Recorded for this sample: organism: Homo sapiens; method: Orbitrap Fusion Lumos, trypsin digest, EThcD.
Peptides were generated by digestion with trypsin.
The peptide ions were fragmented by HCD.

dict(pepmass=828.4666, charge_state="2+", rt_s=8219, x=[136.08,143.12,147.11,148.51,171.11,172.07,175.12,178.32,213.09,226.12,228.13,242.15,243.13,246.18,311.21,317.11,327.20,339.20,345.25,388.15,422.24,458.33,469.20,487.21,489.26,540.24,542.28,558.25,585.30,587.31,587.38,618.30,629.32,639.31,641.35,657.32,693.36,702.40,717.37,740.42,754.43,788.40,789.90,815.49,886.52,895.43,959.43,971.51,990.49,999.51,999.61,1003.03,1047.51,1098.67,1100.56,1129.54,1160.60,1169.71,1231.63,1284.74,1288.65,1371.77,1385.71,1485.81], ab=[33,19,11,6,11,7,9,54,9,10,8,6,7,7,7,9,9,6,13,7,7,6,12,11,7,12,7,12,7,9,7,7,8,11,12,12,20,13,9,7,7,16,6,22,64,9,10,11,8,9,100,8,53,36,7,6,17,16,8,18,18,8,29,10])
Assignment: GLGGSDAVLALDEIVVK (low); alternatively GLGGSDAVLALDELVVK (low)
I/L variants: identical fragment masses.
Ion assignments for the first candidate: {"a2+": 143.12, "y1+": 147.11, "b2+": 171.11, "b3+": 228.13, "int EI": 243.13, "y2+": 246.18, "int GGSD": 317.11, "y3+": 345.25, "y4+": 458.33, "b6-H2O+": 469.20, "b6+": 487.21, "b7-H2O+": 540.24, "b7+": 558.25, "y5+": 587.38, "a8+": 629.32, "b8-H2O+": 639.31, "b8+": 657.32, "y6+": 702.40, "y7+": 815.49, "y8+": 886.52, "y9+": 999.61, "y10+": 1098.67, "y11+": 1169.71, "y12+": 1284.74, "y13+": 1371.77, "y15+": 1485.81}